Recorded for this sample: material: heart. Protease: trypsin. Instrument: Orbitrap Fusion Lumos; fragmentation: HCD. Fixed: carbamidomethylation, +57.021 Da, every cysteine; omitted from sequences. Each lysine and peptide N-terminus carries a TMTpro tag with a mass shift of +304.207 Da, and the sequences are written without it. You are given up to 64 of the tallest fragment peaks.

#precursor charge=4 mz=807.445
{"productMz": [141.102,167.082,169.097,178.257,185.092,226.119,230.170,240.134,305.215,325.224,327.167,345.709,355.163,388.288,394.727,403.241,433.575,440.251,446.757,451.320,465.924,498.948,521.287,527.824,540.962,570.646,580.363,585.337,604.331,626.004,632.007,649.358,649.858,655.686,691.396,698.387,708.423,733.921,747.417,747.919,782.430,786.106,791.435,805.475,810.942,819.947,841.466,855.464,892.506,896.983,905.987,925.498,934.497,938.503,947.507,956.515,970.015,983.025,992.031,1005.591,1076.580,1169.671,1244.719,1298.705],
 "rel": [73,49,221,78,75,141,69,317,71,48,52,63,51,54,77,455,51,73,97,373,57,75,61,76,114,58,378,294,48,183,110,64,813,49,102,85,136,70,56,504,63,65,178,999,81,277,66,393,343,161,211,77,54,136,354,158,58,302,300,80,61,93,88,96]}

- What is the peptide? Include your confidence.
  TDKTDEPVSGATTAPAALSPQEK, probability 0.99

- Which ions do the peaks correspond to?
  {"internal AP-CO": 141.102, "internal SP-H2O": 167.082, "internal AP": 169.097, "internal SP": 185.092, "internal PQ": 226.119, "internal APA": 240.134, "intact tag": 305.215, "y3-H2O++": 345.709, "internal PQE": 355.163, "y4-NH3++": 394.727, "y4++": 403.241, "internal PAALS": 440.251, "y5++": 446.757, "y1": 451.320, "b2": 521.287, "b4++": 527.824, "y2": 580.363, "b5++": 585.337, "b6++": 649.858, "y3-NH3": 691.396, "b7++": 698.387, "y3": 708.423, "b8++": 747.919, "b9-H2O++": 782.430, "b9++": 791.435, "y4": 805.475, "b10-H2O++": 810.942, "b10++": 819.947, "b11++": 855.464, "y5": 892.506, "b12-H2O++": 896.983, "b12++": 905.987, "b13-H2O++": 947.507, "b13++": 956.515, "b14-H2O++": 983.025, "b14++": 992.031, "y6": 1005.591, "b5": 1169.671, "y9": 1244.719, "b6": 1298.705}